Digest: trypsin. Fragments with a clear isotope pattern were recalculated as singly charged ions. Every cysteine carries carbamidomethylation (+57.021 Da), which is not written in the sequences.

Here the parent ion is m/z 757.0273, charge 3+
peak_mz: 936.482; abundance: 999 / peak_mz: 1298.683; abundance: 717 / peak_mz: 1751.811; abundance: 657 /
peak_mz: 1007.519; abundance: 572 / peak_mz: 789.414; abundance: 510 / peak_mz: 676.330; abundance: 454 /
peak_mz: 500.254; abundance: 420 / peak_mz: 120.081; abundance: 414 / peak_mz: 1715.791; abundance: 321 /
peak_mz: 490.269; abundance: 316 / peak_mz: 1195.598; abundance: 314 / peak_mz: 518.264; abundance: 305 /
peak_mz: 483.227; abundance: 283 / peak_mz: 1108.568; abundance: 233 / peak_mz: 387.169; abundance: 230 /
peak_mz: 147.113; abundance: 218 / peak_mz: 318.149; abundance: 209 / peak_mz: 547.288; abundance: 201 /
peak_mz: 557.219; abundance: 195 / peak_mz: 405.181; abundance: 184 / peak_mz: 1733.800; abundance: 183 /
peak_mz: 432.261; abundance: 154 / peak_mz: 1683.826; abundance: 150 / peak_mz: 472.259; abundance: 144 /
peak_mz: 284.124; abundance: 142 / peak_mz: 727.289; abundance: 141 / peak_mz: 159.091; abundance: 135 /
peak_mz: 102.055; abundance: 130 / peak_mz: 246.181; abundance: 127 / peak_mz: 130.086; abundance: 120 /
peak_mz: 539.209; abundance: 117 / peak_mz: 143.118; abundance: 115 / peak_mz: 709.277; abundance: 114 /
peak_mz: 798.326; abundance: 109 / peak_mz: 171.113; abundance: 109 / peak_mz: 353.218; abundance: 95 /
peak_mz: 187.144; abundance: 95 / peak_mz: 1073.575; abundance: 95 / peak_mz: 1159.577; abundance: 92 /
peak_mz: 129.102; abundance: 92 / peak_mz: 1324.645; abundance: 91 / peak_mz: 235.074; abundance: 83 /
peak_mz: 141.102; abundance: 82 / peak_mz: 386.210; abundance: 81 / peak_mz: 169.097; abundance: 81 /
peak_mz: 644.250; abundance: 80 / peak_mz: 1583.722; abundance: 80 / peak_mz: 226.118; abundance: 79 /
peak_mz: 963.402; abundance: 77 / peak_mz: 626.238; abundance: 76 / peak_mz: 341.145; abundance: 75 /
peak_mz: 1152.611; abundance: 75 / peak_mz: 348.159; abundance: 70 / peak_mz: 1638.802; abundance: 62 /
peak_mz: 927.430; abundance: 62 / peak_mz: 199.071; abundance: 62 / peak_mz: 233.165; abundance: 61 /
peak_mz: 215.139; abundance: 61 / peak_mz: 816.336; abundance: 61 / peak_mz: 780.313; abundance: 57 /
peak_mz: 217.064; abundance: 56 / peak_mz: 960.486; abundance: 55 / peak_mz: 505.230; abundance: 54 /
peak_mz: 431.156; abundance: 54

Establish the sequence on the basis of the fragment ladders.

Neutral precursor mass: 2268.060 Da, from m/z 757.0273 at charge 3+.

From a start of water plus a proton (19.018), the y ions read from the C-terminal end:
y1 147.113: +128.095 = K
y2 246.181: +99.068 = V
y3 432.261: +186.080 = W
y4 547.288: +115.027 = D
y5 676.330: +129.042 = E
y6 789.414: +113.084 = L/I
y7 936.482: +147.068 = F
y8 1007.519: +71.037 = A
y9 1108.568: +101.049 = T
y10 1195.598: +87.030 = S
y11 1324.645: +129.047 = E
y ion 1583.722: +259.077 = an open gap
y ion 1751.811: +168.089 = perhaps A + P (order unknown)
The last y ion falls 517.26 short of MH+, which corresponds to an open gap

With a proton (1.007) as the starting point, the b ladder from the N-terminus reads:
b2 171.113: +170.106 = perhaps A + V, or G + L/I (order unknown)
b3 318.149: +147.036 = M(+15.99)
b4 405.181: +87.032 = S
b5 518.264: +113.083 = L/I

Sequence with mass gaps: [gap 170.106]M[+15.9949]SL[gap 168.089][gap 259.077]ESTAFLEDWVK. L stands for leucine or isoleucine, which have the same mass.

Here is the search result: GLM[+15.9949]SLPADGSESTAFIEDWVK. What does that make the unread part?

The gap of 170.106 is GL, calculated 170.106.
The gap of 168.089 is PA, calculated 168.090.
The gap of 259.077 is DGS, calculated 259.080.
Total: 2268.062 Da calculated, 2268.060 Da from the precursor.

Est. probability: 99%
Fragment ions: 936.482 = y7, 1751.811 = y16, 1007.519 = y8, 789.414 = y6, 676.330 = y5, 500.254 = b5-H2O, 120.081 = imm. F, 490.269 = a5, 1195.598 = y10, 518.264 = b5, 1108.568 = y9, 387.169 = b4-H2O, 147.113 = y1, 318.149 = b3, 547.288 = y4, 557.219 = int(PADGSE), 405.181 = b4, 1733.800 = y16-H2O, 432.261 = y3, 284.124 = int(PAD), 159.091 = imm. W, 102.055 = imm. E, 246.181 = y2, 130.086 = y1-NH3, 143.118 = a2, 171.113 = b2, 129.102 = y1-H2O, 1324.645 = y11, 235.074 = int(M[+15.9949]S), 141.102 = int(PA-CO), 169.097 = int(PA), 1583.722 = y14, 341.145 = int(PADG), 348.159 = int(LM[+15.9949]S), 927.430 = b10-H2O, 217.064 = int(M[+15.9949]S-H2O), 505.230 = int(FIED), 431.156 = int(EDW)